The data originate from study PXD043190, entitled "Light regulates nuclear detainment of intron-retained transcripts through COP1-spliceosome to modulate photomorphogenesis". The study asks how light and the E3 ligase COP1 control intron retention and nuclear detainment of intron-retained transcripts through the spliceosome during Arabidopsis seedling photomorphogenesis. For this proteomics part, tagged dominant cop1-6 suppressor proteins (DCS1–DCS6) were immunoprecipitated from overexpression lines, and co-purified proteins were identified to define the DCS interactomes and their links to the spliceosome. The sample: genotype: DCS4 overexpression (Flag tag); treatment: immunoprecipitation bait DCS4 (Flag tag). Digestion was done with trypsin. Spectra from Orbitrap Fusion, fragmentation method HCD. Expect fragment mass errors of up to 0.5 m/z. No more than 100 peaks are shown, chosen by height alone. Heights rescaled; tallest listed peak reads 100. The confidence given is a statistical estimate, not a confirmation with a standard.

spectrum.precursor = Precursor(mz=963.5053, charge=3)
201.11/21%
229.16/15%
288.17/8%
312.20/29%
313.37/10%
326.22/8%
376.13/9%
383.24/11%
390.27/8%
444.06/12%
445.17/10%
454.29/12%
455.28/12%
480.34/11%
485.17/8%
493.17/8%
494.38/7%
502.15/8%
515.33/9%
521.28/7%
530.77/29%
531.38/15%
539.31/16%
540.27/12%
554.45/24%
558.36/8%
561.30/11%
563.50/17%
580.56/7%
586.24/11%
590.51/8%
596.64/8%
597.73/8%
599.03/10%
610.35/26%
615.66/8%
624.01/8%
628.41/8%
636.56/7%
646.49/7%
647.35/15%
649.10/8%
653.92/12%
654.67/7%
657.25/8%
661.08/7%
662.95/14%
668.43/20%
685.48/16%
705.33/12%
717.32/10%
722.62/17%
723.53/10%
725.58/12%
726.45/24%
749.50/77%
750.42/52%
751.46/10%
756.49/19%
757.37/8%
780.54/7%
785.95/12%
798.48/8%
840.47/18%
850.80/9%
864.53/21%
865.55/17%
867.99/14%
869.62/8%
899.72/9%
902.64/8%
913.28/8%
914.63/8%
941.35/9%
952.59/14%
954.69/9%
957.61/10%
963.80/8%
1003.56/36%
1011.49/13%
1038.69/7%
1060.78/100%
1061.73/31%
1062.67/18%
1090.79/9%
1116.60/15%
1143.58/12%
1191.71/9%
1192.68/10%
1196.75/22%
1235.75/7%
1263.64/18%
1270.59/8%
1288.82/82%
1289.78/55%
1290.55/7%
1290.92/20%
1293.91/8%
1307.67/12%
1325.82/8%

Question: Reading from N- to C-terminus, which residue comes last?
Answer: K = lysine.

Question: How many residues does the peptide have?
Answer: The peptide is 28 residues long.

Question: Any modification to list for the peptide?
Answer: Negative.

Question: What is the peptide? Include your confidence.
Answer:
1. QKPGVIINMGSAAGLYPMPVDPIYAASK, 99%

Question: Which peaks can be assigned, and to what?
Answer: y5 (539.31), y7 (749.50), y8 (864.53), y10 (1060.78), y11 (1191.71), y12 (1288.82), y13++ (726.45), b10 (1038.69), b11++ (563.50), b12 (1196.75), b12++ (599.03), b14++ (662.95), y5-H2O (521.28), b14-H2O++ (653.92), a2 (229.16), y19++ or b19-H2O++ (954.69), prec-H2O+++ (957.61), y10 M+1 (1061.73), y12 M+1 (1289.78)

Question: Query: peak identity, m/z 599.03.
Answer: m/z 599.03 is assigned as b12++, that is, the first 12 residues (QKPGVIINMGSA), charge 2+.